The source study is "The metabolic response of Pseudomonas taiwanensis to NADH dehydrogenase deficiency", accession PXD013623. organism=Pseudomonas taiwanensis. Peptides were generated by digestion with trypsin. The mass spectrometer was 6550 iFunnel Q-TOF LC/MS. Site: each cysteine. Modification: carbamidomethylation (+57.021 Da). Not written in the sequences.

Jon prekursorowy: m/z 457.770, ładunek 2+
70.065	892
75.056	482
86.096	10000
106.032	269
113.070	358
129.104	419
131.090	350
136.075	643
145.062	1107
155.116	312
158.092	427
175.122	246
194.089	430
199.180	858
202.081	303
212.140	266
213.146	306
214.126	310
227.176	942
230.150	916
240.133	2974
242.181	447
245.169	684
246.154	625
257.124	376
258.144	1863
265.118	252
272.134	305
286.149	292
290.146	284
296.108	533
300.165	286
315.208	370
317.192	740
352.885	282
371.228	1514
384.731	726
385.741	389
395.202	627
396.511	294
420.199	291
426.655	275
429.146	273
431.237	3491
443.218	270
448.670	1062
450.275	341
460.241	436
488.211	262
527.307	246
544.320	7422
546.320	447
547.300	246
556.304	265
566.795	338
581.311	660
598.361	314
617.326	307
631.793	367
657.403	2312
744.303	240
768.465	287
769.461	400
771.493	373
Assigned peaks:
* 86.096 = immonium L/I
* 145.062 = b2
* 158.092 = y1-NH3
* 175.122 = y1
* 199.180 = int IL-CO
* 227.176 = int IL
* 230.150 = a3
* 240.133 = b3-H2O
* 246.154 = y2
* 257.124 = int NAA
* 258.144 = b3
* 300.165 = y3-NH3
* 317.192 = y3
* 371.228 = b4
* 385.741 = y7^2+
* 431.237 = y4
* 544.320 = y5
* 598.361 = b6
* 657.403 = y6
Possible identities: {"GSILINAAR": "99%"}
Mods: none; Calculated monoisotopic mass: 913.5345 Da; Intensity explained: 67%; Cleavages seen: 7 of 8; Source protein: D-3-phosphoglycerate dehydrogenase (serA, A0ABR6VA89); Protein positions: 232-240; Residues whose order the peaks leave open: G1-S2